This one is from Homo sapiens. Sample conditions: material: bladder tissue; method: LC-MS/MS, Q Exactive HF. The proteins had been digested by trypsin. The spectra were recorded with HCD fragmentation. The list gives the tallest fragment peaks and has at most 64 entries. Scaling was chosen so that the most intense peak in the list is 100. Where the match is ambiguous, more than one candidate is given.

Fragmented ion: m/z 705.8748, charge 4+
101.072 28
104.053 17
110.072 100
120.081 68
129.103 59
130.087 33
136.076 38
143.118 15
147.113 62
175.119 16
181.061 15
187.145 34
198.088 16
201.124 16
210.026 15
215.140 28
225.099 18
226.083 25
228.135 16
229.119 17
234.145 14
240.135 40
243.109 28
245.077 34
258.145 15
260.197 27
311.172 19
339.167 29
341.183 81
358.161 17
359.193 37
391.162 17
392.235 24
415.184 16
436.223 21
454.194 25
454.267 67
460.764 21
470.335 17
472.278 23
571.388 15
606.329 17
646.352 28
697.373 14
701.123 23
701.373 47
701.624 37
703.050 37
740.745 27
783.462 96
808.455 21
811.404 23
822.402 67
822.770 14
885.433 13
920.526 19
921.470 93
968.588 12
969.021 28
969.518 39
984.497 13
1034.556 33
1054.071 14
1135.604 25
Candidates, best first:
  QNLDELGIGTYHNIAFIHPDTPIIK isolated at M+1 (strong, 90%)
PTMs: none
Calculated monoisotopic mass: 2818.4654 Da
Species: Homo sapiens
Measured neutral mass: 2819.470 Da (M+1 peak)
Order not fixed by the main ion series: Q1-N2, L3-E5, G7-I8, G9-Y11, H12-I17, P19-D20
Fragment ions: y1 at 147.113, y2 at 260.197, y3++ at 187.145, y4 at 470.335, y5 at 571.388, y7 at 783.462, y7++ at 392.235, y8 at 920.526, y8++ at 460.764, y14++ at 808.455, y17++ at 969.021, y17+++ at 646.352, y19++ at 1054.071, y19+++ at 703.050, y20+++ at 740.745, b2 at 243.109, y1-H2O at 129.103, y1-NH3 at 130.087, b2-H2O at 225.099, b2-NH3 at 226.083, b3-NH3 at 339.167, b4-NH3 at 454.194, b15-H2O++ at 811.404, b16-NH3++ at 885.433, a1 at 101.072, prec-H2O++++ at 701.123, prec-NH3++++ at 701.373, internal LD-CO at 201.124, internal NL at 228.135, internal LD at 229.119, internal DE at 245.077, internal LDE at 358.161, internal DELG at 415.184, immonium H at 110.072, immonium F at 120.081, immonium Y at 136.076, prec-NH3++++ isotope at 701.624, y17++ isotope at 969.518